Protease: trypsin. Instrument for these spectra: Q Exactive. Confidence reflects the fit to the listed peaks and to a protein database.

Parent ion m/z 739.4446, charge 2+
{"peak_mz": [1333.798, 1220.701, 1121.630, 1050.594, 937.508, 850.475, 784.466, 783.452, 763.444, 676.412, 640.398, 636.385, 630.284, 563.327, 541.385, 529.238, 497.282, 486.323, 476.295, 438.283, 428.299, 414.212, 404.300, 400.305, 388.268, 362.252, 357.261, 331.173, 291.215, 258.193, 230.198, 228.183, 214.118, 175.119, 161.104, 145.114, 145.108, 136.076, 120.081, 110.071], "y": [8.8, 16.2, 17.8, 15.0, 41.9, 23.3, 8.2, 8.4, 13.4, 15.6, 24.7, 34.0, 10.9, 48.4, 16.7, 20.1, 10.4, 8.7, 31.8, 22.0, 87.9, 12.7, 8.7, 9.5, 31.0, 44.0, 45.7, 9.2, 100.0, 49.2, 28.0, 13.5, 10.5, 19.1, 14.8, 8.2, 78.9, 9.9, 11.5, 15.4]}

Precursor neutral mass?
With 1.00728 as the proton mass, (m/z − 1.00728) × 2 = 1476.875 Da.

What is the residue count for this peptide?
A total of 12 residues.

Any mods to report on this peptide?
Yes. Reportable: an iTRAQ 4-plex tag on the N-terminus and an iTRAQ 4-plex tag on K12.

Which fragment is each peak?
291.215: y1 +K(+144.10)
362.252: y2 +A
476.295: y3 +N
563.327: y4 +S
676.412: y5 +L
763.444: y6 +S
850.475: y7 +S
937.508: y8 +S
1050.594: y9 +L
1121.630: y10 +A
1220.701: y11 +V
258.193: b1 +(+144.10)-I
357.261: b2 +V
428.299: b3 +A
541.385: b4 +L
784.466: b7-18
230.198: a1
400.305: a3
145.108: whole tag

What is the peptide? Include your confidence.
(+144.10)-IVALSSSLSNAK(+144.10)
Certainty: high
Runners-up: -

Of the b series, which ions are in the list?
b1, b2, b3 and b4.